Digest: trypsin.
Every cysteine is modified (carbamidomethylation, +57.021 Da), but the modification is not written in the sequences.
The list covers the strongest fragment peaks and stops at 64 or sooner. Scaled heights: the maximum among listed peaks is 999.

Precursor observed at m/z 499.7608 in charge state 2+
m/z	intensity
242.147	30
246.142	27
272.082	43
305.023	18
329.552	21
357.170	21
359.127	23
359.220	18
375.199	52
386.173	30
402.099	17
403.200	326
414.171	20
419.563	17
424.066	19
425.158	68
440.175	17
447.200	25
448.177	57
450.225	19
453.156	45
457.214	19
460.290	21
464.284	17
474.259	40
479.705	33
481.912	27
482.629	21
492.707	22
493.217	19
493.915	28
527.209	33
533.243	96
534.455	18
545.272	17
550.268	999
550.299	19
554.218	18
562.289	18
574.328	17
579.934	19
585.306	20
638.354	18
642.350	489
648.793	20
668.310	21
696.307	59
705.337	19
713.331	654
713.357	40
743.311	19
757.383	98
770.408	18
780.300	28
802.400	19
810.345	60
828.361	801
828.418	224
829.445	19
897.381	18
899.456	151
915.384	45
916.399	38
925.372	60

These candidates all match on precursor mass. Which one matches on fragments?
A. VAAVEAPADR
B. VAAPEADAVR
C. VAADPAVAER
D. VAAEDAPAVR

C, i.e. VAADPAVAER.

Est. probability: 0.99
Matched peaks: {"y3 +AER": 375.199, "y4 +V": 474.259, "y6 +PA": 642.350, "y7 +D": 757.383, "y8 +A": 828.418, "y9 +A": 899.456, "y9(2+)": 450.225, "b3 +VAA": 242.147, "b4 +D": 357.170}